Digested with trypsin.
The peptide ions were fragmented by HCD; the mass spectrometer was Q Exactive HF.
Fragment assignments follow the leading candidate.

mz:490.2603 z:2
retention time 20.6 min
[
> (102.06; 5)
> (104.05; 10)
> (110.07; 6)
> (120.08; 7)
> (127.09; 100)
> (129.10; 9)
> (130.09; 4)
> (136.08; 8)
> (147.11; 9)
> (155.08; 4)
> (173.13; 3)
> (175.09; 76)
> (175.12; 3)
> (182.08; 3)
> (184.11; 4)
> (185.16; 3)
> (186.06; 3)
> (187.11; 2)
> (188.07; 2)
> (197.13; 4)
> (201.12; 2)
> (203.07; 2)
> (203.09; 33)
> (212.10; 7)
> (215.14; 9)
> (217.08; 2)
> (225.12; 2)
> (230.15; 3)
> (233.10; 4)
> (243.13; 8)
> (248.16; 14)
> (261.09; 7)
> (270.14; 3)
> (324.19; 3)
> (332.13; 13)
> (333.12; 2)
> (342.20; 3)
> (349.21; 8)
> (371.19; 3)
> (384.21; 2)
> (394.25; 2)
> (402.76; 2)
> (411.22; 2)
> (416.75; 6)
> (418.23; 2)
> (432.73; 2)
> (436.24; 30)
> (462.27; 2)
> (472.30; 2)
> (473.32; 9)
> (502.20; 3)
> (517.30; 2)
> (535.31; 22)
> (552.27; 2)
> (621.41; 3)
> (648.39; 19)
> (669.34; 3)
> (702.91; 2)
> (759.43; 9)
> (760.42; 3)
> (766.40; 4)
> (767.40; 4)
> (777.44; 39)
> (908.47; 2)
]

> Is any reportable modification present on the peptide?
None to report.

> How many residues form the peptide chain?
9 residues in total.

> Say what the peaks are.
147.11 (y1 +K), 248.16 (y2 +T), 349.21 (y3 +T), 436.24 (y4 +S), 535.31 (y5 +V), 648.39 (y6 +I), 777.44 (y7 +E), 908.47 (y8 +M), 203.09 (b2 +AM), 332.13 (b3 +E), 129.10 (y1-H2O), 130.09 (y1-NH3), 230.15 (y2-H2O), 418.23 (y4-H2O), 517.30 (y5-H2O), 759.43 (y7-H2O), 175.09 (a2), 187.11 (int(VS)), 215.14 (int(EI-CO)), 225.12 (int(EI-H2O)), 233.10 (int(ME-CO)), 243.13 (int(EI)), 261.09 (int(ME)), 324.19 (int(EIV-H2O)), 342.20 (int(EIV)), 102.06 (immonium E), 104.05 (immonium M)

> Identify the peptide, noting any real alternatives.
1) AMEIVSTTK, probability 99%

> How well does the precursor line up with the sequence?
Since the calculated m/z is 490.2601, the error works out to +0.5 ppm.

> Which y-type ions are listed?
y1, y2, y3, y4, y5, y6, y7 and y8.

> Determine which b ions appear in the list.
b2 and b3.